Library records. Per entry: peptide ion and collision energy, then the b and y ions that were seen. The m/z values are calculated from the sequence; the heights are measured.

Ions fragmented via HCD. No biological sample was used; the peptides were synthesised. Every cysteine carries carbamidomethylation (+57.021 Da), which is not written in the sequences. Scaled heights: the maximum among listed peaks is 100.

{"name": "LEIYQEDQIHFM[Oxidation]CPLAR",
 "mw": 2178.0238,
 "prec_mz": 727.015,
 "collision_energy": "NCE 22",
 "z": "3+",
 "masses": [243.134, 356.218, 519.281, 524.247, 580.789, 644.818, 702.332, 766.853, 776.383, 830.882, 910.427, 912.414, 968.956, 1033.477, 1047.486],
 "heights": [76, 29, 5, 3, 3, 3, 16, 41, 3, 52, 2, 100, 78, 7, 3],
 "assignment": ["b2", "b3", "b4", "y8^2", "y9^2", "y10^2", "y11^2", "y12^2", "b6", "y13^2", "y7", "y14^2", "y15^2", "y16^2", "y8"]}

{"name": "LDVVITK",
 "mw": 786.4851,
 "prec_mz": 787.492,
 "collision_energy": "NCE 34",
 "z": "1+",
 "masses": [147.113, 229.118, 248.160, 328.187, 361.245, 427.255, 460.313, 540.339, 559.381, 641.387, 674.408],
 "heights": [11, 17, 32, 100, 34, 57, 14, 8, 15, 3, 2],
 "assignment": ["y1", "b2", "y2", "b3", "y3", "b4", "y4", "b5", "y5", "b6", "y6"]}

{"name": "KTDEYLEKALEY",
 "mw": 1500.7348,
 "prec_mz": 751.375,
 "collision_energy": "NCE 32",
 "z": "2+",
 "masses": [182.081, 230.150, 311.124, 345.177, 424.208, 474.219, 495.245, 504.256, 539.774, 596.316, 623.340, 637.283, 660.838, 750.367, 752.383, 865.467, 879.409, 1007.504, 1028.530, 1078.542, 1157.573, 1191.626, 1272.599, 1320.668, 1373.647],
 "heights": [34, 18, 21, 29, 7, 18, 4, 4, 61, 39, 37, 34, 46, 52, 23, 20, 100, 37, 12, 41, 7, 27, 11, 5, 9],
 "assignment": ["y1", "b2", "y2", "b3", "y3", "b4", "y4", "b8^2", "b9^2", "b10^2", "y5", "b5", "b11^2", "b6", "y6", "y7", "b7", "b8", "y8", "b9", "y9", "b10", "y10", "b11", "y11"]}

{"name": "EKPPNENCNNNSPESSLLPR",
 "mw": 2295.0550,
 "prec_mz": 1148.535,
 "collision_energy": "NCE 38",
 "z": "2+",
 "masses": [175.119, 272.172, 355.198, 385.256, 498.340, 585.372, 672.404, 898.499, 971.440, 985.531, 1019.966, 1099.574, 1213.617, 1327.660, 1487.691, 1601.734],
 "heights": [7, 39, 4, 15, 2, 10, 16, 41, 8, 25, 100, 11, 10, 12, 3, 3],
 "assignment": ["y1", "y2", "b3", "y3", "y4", "y5", "y6", "y8", "y17^2", "y9", "y18^2", "y10", "y11", "y12", "y13", "y14"]}

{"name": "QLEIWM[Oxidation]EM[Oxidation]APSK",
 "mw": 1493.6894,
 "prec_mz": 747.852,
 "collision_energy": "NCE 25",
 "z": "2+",
 "masses": [147.113, 234.145, 242.150, 331.198, 371.193, 402.235, 484.277, 506.217, 549.270, 562.759, 627.281, 670.356, 678.313, 683.823, 817.391, 825.348, 946.434, 1011.427, 1093.469, 1124.511, 1164.506, 1253.554, 1366.638],
 "heights": [4, 3, 30, 40, 34, 15, 12, 34, 10, 15, 4, 3, 25, 4, 2, 53, 2, 100, 2, 32, 6, 43, 3],
 "assignment": ["y1", "y2", "b2", "y3", "b3", "y4", "b4", "y8^2", "y5", "y9^2", "y10^2", "b5", "y6", "y11^2", "b6", "y7", "b7", "y8", "b8", "y9", "b9", "y10", "y11"]}

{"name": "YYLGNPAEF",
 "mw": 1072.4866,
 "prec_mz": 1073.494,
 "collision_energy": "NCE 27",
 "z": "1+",
 "masses": [295.129, 327.134, 366.166, 440.218, 463.219, 497.239, 577.262, 611.282, 634.283, 708.335, 747.367, 779.372, 908.415],
 "heights": [8, 18, 3, 6, 100, 3, 7, 17, 2, 3, 6, 5, 8],
 "assignment": ["y2", "b2", "y3", "b3", "y4", "b4", "y5", "b5", "y6", "b6", "y7", "b7", "b8"]}

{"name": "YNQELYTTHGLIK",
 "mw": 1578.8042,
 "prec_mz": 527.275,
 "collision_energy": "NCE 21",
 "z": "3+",
 "masses": [147.113, 260.197, 278.114, 284.184, 334.708, 385.232, 406.172, 430.302, 466.764, 523.306, 535.215, 567.361, 587.827, 648.299, 651.856, 660.815, 668.409, 708.878, 717.357, 769.457, 811.362, 932.520, 1045.604],
 "heights": [5, 2, 34, 2, 3, 11, 7, 3, 21, 31, 6, 4, 35, 5, 100, 2, 5, 68, 1, 8, 1, 3, 2],
 "assignment": ["y1", "y2", "b2", "y5^2", "y6^2", "y7^2", "b3", "y4", "y8^2", "y9^2", "b4", "y5", "y10^2", "b5", "y11^2", "b11^2", "y6", "y12^2", "b12^2", "y7", "b6", "y8", "y9"]}

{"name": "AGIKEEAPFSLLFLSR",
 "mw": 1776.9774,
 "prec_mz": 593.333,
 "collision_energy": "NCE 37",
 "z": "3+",
 "masses": [175.119, 242.150, 262.151, 350.187, 370.245, 375.235, 398.714, 499.287, 515.764, 522.303, 628.330, 635.388, 699.367, 748.472, 796.420, 835.504, 943.488, 982.572, 1030.520, 1079.625, 1143.604],
 "heights": [16, 1, 13, 4, 3, 27, 9, 6, 4, 100, 15, 81, 93, 24, 1, 49, 7, 15, 14, 4, 6],
 "assignment": ["y1", "b3", "y2", "b7^2", "b4", "y3", "b8^2", "b5", "b10^2", "y4", "b6", "y5", "b7", "y6", "b8", "y7", "b9", "y8", "b10", "y9", "b11"]}